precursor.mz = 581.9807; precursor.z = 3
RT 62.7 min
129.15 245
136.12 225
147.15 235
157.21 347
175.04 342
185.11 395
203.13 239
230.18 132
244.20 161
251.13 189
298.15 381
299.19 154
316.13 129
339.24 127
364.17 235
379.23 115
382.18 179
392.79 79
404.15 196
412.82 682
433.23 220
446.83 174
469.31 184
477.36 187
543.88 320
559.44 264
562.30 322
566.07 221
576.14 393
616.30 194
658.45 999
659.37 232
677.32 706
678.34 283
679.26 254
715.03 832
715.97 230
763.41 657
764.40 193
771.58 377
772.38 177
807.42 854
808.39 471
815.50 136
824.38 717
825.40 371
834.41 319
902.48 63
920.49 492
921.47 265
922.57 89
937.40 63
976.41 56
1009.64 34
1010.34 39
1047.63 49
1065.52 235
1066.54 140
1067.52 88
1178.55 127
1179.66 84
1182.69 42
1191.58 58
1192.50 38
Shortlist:
1) DSIIHIGAIFDESAKK (firm, 99%)
Mods: none | Bonds covered: 12 of 15 | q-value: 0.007 | Measured neutral mass: 1742.920 Da | Termini: one end was not made by the enzyme
Interpreted peaks: y1 (147.15), a2 (175.04), b2 (203.13), b3-H2O (298.15), b3 (316.13), y6(2+) (339.24), b8(2+) (404.15), y7(2+) (412.82), y4 (433.23), y8(2+) (469.31), y15(3+) (543.88), y5 (562.30), prec-H2O(3+) (576.14), y12(2+) (658.45), y6 (677.32), y6 M+1 (678.34), y13(2+) (715.03), y14(2+) (771.58), b8 (807.42), b8 M+1 (808.39), y7 (824.38), y7 M+1 (825.40), b9-H2O (902.48), b9 (920.49), b9 M+1 (921.47), y8 (937.40), y10-H2O (1047.63), y10 (1065.52), y10 M+1 (1066.54), y11 (1178.55), y11 M+1 (1179.66), b11 (1182.69)

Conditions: This one is from Mus musculus. Sample details: strain: Swiss; material: brain synaptic membrane fraction; time: postnatal day 15. Cleavage enzyme: trypsin. For these measurements the instrument was Orbitrap Fusion and fragmentation was done by HCD. Low-resolution MS/MS; allow 0.5 m/z on fragment masses.